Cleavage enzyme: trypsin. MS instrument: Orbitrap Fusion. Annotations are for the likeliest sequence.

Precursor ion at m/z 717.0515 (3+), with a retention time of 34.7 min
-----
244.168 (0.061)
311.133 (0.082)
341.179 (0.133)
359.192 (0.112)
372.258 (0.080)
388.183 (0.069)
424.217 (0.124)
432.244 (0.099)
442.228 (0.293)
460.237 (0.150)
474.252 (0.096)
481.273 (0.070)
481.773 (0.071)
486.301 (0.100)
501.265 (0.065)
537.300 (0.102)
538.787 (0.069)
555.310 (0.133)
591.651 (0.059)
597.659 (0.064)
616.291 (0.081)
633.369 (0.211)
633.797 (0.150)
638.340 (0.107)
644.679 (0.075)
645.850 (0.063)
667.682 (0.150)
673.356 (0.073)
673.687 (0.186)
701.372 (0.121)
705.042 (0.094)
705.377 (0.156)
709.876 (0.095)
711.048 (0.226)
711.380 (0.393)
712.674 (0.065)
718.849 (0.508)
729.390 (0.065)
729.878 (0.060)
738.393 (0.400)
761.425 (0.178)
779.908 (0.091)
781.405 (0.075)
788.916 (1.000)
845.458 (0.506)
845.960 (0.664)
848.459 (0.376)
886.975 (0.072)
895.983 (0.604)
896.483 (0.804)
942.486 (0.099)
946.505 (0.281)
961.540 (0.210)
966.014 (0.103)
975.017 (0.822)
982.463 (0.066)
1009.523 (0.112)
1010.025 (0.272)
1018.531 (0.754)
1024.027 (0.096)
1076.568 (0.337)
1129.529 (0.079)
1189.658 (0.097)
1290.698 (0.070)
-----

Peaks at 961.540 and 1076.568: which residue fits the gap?
Spacing 115.028 -> aspartate (D), residue mass 115.027.

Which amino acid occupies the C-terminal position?
Residue: lysine (K).

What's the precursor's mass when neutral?
2148.133 Da; that is (m/z − 1.00728) times 3.

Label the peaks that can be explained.
- y3, 372.258
- y4, 486.301
- y5, 633.369
- y6, 761.425
- y7, 848.459
- y8, 961.540
- y8++, 481.273
- y9, 1076.568
- y9++, 538.787
- y10, 1189.658
- y11, 1290.698
- y11++, 645.850
- y12++, 709.876
- y13++, 738.393
- y14++, 788.916
- y15++, 845.458
- y16++, 895.983
- y17++, 946.505
- y18++, 975.017
- y19++, 1018.531
- b4, 359.192
- b5, 460.237
- y12-NH3++, 701.372
- y13-H2O++, 729.390
- y13-NH3++, 729.878
- y14-H2O++, 779.908
- y16-H2O++, 886.975
- y18-H2O++, 966.014
- y19-H2O++, 1009.523
- y19-NH3++, 1010.025
- b4-H2O, 341.179
- b5-H2O, 442.228
- b6-H2O, 555.310
- b10-H2O, 942.486
- a5, 432.244
- p-H2O+++, 711.048
- p-NH3+++, 711.380
- int TGQT, 388.183
- y8++ iso1, 481.773
- y15++ iso1, 845.960
- y16++ iso1, 896.483

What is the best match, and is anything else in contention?
LSGTTLTGQTIDLSQFNKPK
Confidence: 99%

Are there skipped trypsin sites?
None.

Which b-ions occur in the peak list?
b4 and b5.

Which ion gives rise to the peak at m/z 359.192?
The ion b4 accounts for m/z 359.192: the first 4 residues (LSGT), charge 1+.

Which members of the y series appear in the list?
y3, y4, y5, y6, y7, y8, y9, y10, y11, y12, y13, y14, y15, y16, y17, y18 and y19.